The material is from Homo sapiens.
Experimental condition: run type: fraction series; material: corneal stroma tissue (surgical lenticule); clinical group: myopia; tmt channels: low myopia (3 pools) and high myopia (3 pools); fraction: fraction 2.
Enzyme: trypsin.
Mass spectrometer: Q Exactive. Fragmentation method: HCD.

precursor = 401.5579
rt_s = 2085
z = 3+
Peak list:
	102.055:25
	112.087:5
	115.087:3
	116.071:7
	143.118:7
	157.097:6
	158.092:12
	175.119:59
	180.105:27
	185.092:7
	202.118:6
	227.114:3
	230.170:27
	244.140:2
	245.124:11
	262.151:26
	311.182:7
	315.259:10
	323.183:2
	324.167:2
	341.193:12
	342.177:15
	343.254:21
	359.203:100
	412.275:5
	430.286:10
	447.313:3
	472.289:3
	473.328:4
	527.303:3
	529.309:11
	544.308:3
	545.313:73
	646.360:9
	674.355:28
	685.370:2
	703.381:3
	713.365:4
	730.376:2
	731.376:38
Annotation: [(175.119, "y1 +R"), (262.151, "y2 +S"), (359.203, "y3 +P"), (180.105, "y3^2+"), (472.289, "y4 +L"), (529.309, "y5 +G"), (343.254, "b1 +[TMT6plex]-L"), (430.286, "b2 +S"), (545.313, "b3 +D"), (674.355, "b4 +E"), (731.376, "b5 +G"), (158.092, "y1-NH3"), (244.140, "y2-H2O"), (245.124, "y2-NH3"), (341.193, "y3-H2O"), (342.177, "y3-NH3"), (412.275, "b2-H2O"), (527.303, "b3-H2O"), (713.365, "b5-H2O"), (315.259, "a1"), (646.360, "a4"), (703.381, "a5"), (157.097, "internal PS-CO"), (185.092, "internal PS"), (102.055, "immonium E"), (112.087, "immonium R-NH3"), (230.170, "whole tag")]
Proposed peptide: [TMT6plex]-LSDEGLPSR (99%)
PTMs: a TMT 6/10/11-plex tag on the N-terminus | Theoretical neutral mass: 1201.6506 Da | Explained intensity: 92% | Backbone bonds with an ion: 8 of 8 | Protein match: Keratocan (KERA, O60938) | Position in protein: 249-257 | Order not fixed by the main ion series: none